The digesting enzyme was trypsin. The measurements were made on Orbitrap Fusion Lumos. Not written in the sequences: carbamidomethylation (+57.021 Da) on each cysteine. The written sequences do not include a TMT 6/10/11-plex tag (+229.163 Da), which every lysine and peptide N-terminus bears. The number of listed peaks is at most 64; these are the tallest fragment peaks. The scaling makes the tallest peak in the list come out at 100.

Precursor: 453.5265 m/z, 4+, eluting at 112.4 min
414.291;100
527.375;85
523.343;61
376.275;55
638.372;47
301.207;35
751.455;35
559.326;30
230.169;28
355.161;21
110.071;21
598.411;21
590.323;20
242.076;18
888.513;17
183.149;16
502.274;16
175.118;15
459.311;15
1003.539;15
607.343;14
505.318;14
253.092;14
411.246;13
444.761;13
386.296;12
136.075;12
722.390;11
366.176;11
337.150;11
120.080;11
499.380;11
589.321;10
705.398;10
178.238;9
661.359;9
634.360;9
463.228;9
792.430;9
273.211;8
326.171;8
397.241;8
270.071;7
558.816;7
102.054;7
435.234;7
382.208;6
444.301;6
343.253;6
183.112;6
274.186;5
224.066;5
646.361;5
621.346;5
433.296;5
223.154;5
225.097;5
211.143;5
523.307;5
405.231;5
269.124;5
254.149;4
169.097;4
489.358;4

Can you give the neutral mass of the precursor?
1810.077 Da, found by subtracting 1.00728 from the m/z and multiplying the difference by 4.

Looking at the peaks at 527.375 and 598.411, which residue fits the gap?
A difference of 71.036 is observed; it matches alanine (A), residue mass 71.037.

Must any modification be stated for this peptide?
Negative.

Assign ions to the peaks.
ion	m/z
y1 +R	175.118
y2 +V	274.186
y3 +H	411.246
y5 +NL	638.372
y6 +I	751.455
y7 +H	888.513
y7++	444.761
y8 +D	1003.539
y8++	502.274
y9++ +L	558.816
y10++ +P	607.343
y10+++	405.231
b1 +A	301.207
b2 +L	414.291
b3 +L	527.375
b4 +A	598.411
y5-NH3	621.346
a1	273.211
a2	386.296
a3	499.380
internal-AP	169.097
internal-PL-CO	183.149
internal-PL	211.143
internal-DH-CO	225.097
internal-DH	253.092
internal-PLD	326.171
internal-LDH	366.176
internal-PLDH	463.228
imm. H	110.071
whole tag	230.169

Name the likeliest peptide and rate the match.
ALLAPLDHINLHVR
Est. probability: 0.99
Runners-up: none in contention

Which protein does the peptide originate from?
P-type domain-containing protein (MGAM, A0ABI7Z024), residues 1664 to 1677.

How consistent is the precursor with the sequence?
The expected m/z is 453.5268, making the error -0.6 ppm.